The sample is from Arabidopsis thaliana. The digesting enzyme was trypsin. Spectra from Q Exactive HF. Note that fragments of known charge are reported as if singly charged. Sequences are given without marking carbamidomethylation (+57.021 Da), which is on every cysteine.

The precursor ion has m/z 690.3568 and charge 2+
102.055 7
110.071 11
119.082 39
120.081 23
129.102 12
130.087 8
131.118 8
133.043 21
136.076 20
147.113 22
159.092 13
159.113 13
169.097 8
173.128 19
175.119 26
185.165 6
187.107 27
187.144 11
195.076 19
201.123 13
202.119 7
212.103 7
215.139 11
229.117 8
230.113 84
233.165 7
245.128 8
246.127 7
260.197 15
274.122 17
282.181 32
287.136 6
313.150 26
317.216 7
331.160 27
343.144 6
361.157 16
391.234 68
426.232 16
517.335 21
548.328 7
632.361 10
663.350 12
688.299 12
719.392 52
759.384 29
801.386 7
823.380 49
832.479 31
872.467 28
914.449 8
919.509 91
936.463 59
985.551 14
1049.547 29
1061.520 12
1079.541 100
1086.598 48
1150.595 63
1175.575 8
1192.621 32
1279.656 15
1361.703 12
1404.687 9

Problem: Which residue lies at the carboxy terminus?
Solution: It is arginine (R).

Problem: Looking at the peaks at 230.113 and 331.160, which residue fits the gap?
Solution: Here the gap is 101.047, a match for threonine (T) with its residue mass of 101.048.

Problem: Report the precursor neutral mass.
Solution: (m/z − 1.00728) × 2 = 1378.699 Da.

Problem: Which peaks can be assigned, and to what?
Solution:
- y1, 175.119
- y5, 663.350
- y6, 823.380
- y7, 936.463
- y8, 1049.547
- y9, 1150.595
- b2, 230.113
- b3, 331.160
- y6-CH4SO, 759.384
- y7-CH4SO, 872.467
- y8-CH4SO, 985.551
- y9-CH4SO, 1086.598
- b2-H2O, 212.103
- b3-H2O, 313.150
- b4-H2O, 426.232
- a2, 202.119
- Imm-C(cam), 133.043

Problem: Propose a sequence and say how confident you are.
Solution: TQTLLCDM[+15.9949]LLR
How sure: confident, 99%